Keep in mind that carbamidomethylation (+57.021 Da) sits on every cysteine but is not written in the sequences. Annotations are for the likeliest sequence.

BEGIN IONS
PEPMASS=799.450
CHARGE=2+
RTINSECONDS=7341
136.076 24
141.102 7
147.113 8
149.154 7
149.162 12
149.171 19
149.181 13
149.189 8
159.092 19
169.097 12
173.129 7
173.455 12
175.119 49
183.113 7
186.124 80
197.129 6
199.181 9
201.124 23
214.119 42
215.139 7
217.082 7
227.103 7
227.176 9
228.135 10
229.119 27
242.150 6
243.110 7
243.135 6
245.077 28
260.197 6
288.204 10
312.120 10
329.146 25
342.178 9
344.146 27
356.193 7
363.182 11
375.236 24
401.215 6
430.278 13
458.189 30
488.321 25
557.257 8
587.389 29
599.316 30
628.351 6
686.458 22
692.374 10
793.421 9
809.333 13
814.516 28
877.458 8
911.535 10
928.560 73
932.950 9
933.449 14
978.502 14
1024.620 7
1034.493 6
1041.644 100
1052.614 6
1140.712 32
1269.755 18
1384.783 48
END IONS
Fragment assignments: 173.129 int. LS-CO; 175.119 y1; 183.113 int. LS-H2O; 186.124 a2; 201.124 int. LS; 214.119 b2; 217.082 int. DE-CO; 228.135 int. LN; 229.119 int. EV; 243.110 int. NQ; 245.077 int. DE; 288.204 y2; 312.120 b3-NH3; 329.146 b3; 342.178 int. NQV; 344.146 int. VDE; 356.193 int. LNQ; 375.236 y3; 458.189 b4; 488.321 y4; 557.257 b5; 587.389 y5; 686.458 y6; 814.516 y7; 911.535 y8-NH3; 928.560 y8; 1024.620 y9-NH3; 1041.644 y9; 1140.712 y10; 1269.755 y11; 1384.783 y12
Sequence: NVDEVLNQVVLSIR
Probability: 99%
PTMs: none
Cleavages seen: 12 of 13
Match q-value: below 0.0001
Protein match: Divergent AAA domain protein (HMPREF0397_0989, D5RCQ4)
Protein positions: 49-62

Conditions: Taxon: Fusobacterium nucleatum subsp. nucleatum ATCC 23726. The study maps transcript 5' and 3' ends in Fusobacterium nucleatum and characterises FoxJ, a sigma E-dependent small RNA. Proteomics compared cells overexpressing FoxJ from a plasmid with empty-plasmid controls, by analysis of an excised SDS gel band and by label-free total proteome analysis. Experimental condition: strain: ATCC 23726; material: cells; genome: NZ_CP028109.1. The peptides result from digestion with trypsin. How were the spectra acquired? On Orbitrap Fusion, using HCD.